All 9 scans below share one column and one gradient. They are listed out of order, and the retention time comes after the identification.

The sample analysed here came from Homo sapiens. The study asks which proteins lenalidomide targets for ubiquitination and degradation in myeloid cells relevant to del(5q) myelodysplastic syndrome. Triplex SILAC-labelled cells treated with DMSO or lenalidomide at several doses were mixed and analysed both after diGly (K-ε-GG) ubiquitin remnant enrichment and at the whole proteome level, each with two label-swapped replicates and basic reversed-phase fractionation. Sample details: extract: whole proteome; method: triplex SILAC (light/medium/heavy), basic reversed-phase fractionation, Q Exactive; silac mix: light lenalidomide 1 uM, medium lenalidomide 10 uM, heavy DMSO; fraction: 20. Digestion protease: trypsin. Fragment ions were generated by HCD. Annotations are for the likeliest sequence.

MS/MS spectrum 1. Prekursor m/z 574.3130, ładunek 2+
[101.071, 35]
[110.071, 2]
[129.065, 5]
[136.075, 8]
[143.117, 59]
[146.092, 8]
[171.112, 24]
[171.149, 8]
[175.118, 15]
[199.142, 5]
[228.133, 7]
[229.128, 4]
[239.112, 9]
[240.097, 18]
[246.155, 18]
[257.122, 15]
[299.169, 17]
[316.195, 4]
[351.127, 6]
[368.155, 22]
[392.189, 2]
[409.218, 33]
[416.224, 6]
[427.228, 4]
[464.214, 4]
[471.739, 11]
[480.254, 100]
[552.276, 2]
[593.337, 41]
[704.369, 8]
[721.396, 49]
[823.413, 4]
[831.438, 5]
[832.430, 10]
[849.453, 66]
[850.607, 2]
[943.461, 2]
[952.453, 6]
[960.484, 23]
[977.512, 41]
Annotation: 101.071 (immonium Q); 136.075 (immonium Y); 143.117 (a2); 171.112 (b2); 175.118 (y1); 228.133 (int. VQ); 229.128 (y2-NH3); 246.155 (y2); 257.122 (int. QQ); 299.169 (b3); 392.189 (y3-NH3); 409.218 (y3); 427.228 (b4); 480.254 (y4); 593.337 (y5); 704.369 (y6-NH3); 721.396 (y6); 832.430 (y7-NH3); 849.453 (y7); 960.484 (y8-NH3); 977.512 (y8)
Candidate peptides:
- AVQQQLAYAR | near certain
RT: 30.6 min

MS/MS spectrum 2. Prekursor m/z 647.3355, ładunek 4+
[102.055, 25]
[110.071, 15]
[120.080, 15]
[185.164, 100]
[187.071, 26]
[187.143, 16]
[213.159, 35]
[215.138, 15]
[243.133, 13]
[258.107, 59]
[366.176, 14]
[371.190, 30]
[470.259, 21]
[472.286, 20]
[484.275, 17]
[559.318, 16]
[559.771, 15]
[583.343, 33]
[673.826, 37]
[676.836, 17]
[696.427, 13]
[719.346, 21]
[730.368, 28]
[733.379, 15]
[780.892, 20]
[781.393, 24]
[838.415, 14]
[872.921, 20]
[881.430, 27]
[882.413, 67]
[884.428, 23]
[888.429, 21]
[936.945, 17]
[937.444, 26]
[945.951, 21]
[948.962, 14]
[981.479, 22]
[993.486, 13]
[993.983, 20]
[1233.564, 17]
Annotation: 102.055 (immonium E); 110.071 (immonium H); 185.164 (a2); 187.071 (int. GE); 187.143 (int. TI-CO); 213.159 (b2); 215.138 (int. TI); 243.133 (int. LE); 258.107 (int. GEA); 366.176 (int. IDH); 371.190 (int. GEAL); 470.259 (b5); 472.286 (y4); 559.318 (y5); 559.771 (y9++); 583.343 (b6); 673.826 (y11++); 696.427 (b7); 719.346 (y6); 730.368 (y12++); 780.892 (y13++); 781.393 (y13++ M+1); 872.921 (y15-NH3++); 881.430 (y15++); 882.413 (y7); 936.945 (y16-H2O++); 937.444 (y16-NH3++); 945.951 (y16++); 981.479 (y8); 993.486 (y17-H2O++); 993.983 (y17-NH3++); 1233.564 (y10)
Candidate peptides:
- LVGEALLESNTIIDHVYC[Carbamidomethyl]SPSLR | near certain
RT: 86.4 min

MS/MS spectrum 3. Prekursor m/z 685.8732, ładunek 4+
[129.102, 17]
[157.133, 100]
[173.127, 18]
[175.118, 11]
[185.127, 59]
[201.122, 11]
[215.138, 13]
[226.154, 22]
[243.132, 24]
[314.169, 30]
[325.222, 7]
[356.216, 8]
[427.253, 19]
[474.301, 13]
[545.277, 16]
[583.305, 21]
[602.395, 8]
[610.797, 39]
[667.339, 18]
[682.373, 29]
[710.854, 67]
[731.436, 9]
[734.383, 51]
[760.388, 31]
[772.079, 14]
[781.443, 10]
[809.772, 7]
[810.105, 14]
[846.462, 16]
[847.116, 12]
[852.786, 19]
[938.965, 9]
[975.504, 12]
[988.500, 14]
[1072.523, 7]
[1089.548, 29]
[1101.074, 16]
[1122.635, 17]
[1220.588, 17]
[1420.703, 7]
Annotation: 157.133 (a2); 173.127 (int. SL-CO); 175.118 (y1); 185.127 (b2); 201.122 (int. SL); 215.138 (int. LE-CO); 226.154 (int. PK); 243.132 (int. LE); 314.169 (b3); 325.222 (int. PKV); 356.216 (int. LEL); 427.253 (b4); 474.301 (y4); 545.277 (y9++); 583.305 (int. PKVEE); 602.395 (y5); 610.797 (y10++); 667.339 (y11++); 682.373 (int. PKVEEV); 710.854 (y12++); 731.436 (y6); 734.383 (y19+++); 760.388 (y13++); 772.079 (y20+++); 809.772 (y21+++); 810.105 (y21+++ M+1); 846.462 (y7); 852.786 (y22+++); 938.965 (y16++); 975.504 (y8); 988.500 (y17++); 1072.523 (y9-NH3); 1089.548 (y9); 1101.074 (y19++); 1122.635 (b10); 1220.588 (y10); 1420.703 (y12)
Candidate peptides:
- ALELLPKVEEVVSLMNEDEKTVVR | near certain
RT: 94.9 min

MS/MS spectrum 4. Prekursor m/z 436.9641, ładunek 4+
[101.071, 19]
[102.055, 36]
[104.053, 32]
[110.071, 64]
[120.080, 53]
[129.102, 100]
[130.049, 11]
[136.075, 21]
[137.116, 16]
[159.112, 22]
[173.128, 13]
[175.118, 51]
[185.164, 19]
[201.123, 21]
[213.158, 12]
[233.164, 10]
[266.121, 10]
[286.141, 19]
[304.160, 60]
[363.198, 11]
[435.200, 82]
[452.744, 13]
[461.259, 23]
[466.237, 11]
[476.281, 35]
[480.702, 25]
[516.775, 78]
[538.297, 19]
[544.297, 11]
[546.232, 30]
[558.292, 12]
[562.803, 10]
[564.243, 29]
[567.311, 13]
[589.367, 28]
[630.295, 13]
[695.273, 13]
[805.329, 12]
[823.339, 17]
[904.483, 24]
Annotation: 101.071 (immonium Q); 102.055 (a1); 104.053 (immonium M); 110.071 (immonium H); 173.128 (int. SI-CO); 175.118 (y1); 201.123 (int. SI); 266.121 (int. HQ); 304.160 (y2); 435.200 (y3); 452.744 (b8-H2O++); 466.237 (int. SIHQ); 480.702 (y7++); 516.775 (b9-H2O++); 546.232 (y4-H2O); 564.243 (y4); 567.311 (b5-H2O); 630.295 (y10++); 805.329 (y6-H2O); 823.339 (y6); 904.483 (b8-H2O)
Candidate peptides:
- EDLKVSIHQMEMER | near certain
RT: 48.3 min

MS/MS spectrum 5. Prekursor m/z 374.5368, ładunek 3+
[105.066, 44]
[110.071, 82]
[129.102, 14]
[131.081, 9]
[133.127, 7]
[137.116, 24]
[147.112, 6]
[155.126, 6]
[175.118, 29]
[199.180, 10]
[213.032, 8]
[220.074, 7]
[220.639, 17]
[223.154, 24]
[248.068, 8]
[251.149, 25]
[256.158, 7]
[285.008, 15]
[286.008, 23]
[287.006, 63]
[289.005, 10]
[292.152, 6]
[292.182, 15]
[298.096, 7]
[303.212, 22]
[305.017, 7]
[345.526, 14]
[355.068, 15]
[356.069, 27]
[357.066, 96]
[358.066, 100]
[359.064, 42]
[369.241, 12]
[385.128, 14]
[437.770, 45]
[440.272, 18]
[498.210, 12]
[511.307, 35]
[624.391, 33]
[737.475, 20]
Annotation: 110.071 (immonium H); 175.118 (y1); 220.074 (a2); 220.639 (y3++); 248.068 (b2); 256.158 (y4++); 292.182 (y7+++); 303.212 (y2); 345.526 (y8+++); 369.241 (y6++); 385.128 (b3); 437.770 (y7++); 440.272 (y3); 498.210 (b4); 511.307 (y4); 624.391 (y5); 737.475 (y6)
Candidate peptides:
- SC[Carbamidomethyl]HLIAHKR | near certain
RT: 2.7 min

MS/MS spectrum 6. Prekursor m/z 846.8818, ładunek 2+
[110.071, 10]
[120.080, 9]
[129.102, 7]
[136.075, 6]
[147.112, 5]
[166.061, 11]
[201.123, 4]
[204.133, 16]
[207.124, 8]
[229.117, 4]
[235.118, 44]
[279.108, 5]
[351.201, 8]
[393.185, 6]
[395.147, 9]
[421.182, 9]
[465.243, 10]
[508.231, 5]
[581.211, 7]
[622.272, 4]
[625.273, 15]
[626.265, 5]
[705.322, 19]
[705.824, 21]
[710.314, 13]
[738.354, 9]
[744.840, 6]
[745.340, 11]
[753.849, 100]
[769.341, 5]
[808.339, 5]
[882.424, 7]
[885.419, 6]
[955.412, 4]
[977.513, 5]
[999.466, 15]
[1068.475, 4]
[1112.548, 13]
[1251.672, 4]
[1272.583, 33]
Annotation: 110.071 (immonium H); 120.080 (immonium F); 129.102 (y1-H2O); 147.112 (y1); 204.133 (y2); 207.124 (int. PH-CO); 235.118 (int. PH); 351.201 (y3); 393.185 (a4); 395.147 (int. PHC[Carbamidomethyl]); 421.182 (b4); 465.243 (y4); 508.231 (int. PHC[Carbamidomethyl]L); 581.211 (b5); 622.272 (int. PHC[Carbamidomethyl]LN); 625.273 (y5); 705.322 (y11++); 705.824 (y11++ M+1); 738.354 (y6); 745.340 (y12-NH3++); 753.849 (y12++); 769.341 (int. PHC[Carbamidomethyl]LNF); 808.339 (b7); 885.419 (y7); 955.412 (b8); 999.466 (y8); 1112.548 (y9); 1272.583 (y10)
Candidate peptides:
- ADPHC[Carbamidomethyl]LNFLC[Carbamidomethyl]NFGK | near certain
RT: 68.3 min

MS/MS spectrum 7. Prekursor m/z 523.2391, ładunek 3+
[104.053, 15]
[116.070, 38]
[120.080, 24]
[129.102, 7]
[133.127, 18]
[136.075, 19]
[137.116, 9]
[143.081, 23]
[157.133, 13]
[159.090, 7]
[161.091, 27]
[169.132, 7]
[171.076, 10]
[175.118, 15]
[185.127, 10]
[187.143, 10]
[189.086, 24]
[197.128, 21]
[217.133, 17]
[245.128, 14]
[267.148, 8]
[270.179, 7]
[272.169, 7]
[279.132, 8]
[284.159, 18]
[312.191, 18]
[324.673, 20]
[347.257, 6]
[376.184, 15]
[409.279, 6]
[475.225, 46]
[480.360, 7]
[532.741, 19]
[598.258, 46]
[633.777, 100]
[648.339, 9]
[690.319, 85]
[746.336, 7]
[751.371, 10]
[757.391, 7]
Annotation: 104.053 (immonium M); 157.133 (int. LA-CO); 159.090 (immonium W); 161.091 (a2); 171.076 (b2-H2O); 175.118 (y1); 185.127 (int. LA); 189.086 (b2); 284.159 (b3-H2O); 324.673 (y5++); 475.225 (y7++); 532.741 (y8++); 598.258 (y9++); 633.777 (y10++); 648.339 (y5); 690.319 (y11++); 746.336 (y6-NH3)
Candidate peptides:
- STLAMDWDSETRR | very likely
RT: 46.7 min

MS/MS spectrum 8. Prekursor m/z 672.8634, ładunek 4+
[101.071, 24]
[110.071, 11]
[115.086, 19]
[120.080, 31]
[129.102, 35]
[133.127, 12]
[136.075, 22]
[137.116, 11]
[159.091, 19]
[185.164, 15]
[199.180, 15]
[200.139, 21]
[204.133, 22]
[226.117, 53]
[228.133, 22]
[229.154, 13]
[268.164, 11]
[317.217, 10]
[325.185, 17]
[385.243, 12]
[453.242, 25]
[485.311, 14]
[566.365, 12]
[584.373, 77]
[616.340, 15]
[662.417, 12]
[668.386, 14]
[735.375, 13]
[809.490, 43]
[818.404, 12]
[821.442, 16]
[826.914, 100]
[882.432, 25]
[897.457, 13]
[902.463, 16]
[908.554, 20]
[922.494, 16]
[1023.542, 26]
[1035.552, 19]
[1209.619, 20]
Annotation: 101.071 (immonium Q); 120.080 (immonium F); 129.102 (y1-H2O); 159.091 (immonium W); 200.139 (b2); 204.133 (y2); 226.117 (int. PQ); 228.133 (int. QV); 317.217 (y3); 325.185 (int. VPQ); 385.243 (int. ATLV); 453.242 (y8-NH3++); 566.365 (b6-H2O); 584.373 (b6); 735.375 (y20+++); 809.490 (b8); 818.404 (y15-NH3++); 821.442 (y7); 826.914 (y15++); 882.432 (y16-NH3++); 908.554 (b9); 922.494 (y8); 1023.542 (y9); 1209.619 (y10)
Candidate peptides:
- AKATLVPQVQPSTSAWTTNFDKIGK | near certain
RT: 67.7 min

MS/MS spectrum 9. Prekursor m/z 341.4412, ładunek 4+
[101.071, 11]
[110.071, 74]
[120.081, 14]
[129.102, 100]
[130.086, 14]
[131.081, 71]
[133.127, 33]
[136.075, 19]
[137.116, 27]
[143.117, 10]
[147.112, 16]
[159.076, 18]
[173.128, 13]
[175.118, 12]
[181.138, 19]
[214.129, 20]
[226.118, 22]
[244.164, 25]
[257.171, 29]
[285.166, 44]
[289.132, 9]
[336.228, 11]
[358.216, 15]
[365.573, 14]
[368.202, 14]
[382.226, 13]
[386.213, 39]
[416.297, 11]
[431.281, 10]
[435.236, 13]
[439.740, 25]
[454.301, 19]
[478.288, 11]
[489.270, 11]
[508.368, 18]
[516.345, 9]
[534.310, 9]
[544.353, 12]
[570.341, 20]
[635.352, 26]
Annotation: 129.102 (y1-H2O); 130.086 (y1-NH3); 147.112 (y1); 214.129 (b2); 257.171 (a3); 285.166 (b3); 358.216 (a4); 368.202 (b4-H2O); 382.226 (y6++); 386.213 (b4); 435.236 (y3); 439.740 (y7++); 489.270 (y8++); 534.310 (y4); 635.352 (y5)
Candidate peptides:
- RGATVDKTVC[Carbamidomethyl]KK | near certain
RT: 2.9 min